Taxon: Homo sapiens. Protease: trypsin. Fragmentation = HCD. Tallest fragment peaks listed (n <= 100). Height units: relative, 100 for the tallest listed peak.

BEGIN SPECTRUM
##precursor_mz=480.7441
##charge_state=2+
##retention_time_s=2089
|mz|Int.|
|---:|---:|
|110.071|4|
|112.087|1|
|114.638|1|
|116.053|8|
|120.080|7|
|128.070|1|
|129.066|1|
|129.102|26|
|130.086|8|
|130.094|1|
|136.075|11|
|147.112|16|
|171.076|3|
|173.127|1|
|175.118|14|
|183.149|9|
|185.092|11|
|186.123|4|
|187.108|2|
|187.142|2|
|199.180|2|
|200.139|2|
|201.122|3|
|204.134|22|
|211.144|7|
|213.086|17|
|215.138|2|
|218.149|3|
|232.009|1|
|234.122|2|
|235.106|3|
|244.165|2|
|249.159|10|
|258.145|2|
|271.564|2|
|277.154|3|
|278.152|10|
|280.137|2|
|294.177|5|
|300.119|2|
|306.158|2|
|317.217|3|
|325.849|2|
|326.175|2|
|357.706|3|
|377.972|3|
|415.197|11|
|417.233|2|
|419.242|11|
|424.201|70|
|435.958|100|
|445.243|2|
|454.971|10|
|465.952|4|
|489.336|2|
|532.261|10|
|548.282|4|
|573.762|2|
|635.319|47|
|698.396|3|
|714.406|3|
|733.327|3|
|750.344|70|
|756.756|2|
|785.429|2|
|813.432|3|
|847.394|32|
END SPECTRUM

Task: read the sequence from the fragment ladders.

The precursor m/z of 480.7441 at charge 2+ translates to a neutral mass of 959.474 Da.

The y ions, taken from the C-terminus, build up from water plus a proton (19.018):
y1 175.118: +156.100 = R
y2 306.158: +131.040 = M
y3 419.242: +113.084 = L/I
y4 548.282: +129.040 = E
y5 635.319: +87.037 = S
y6 750.344: +115.025 = D
y7 847.394: +97.050 = P
Delta mass, final y ion to intact peptide (MH+): 113.09 = L/I

Spectrum assigned to LPDSELMR (calc. 959.475 Da). Caveat: nothing in these steps tells L from I.

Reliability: 99%
Fragment ions:
- immonium R-17, 112.087
- y1, 175.118
- a2, 183.149
- internal PD-28, 185.092
- b2, 211.144
- internal PD, 213.086
- internal PDS, 300.119
- y2, 306.158
- y7-18(2+), 415.197
- y3, 419.242
- y7(2+), 424.201
- y4, 548.282
- y5, 635.319
- y6, 750.344
- y7, 847.394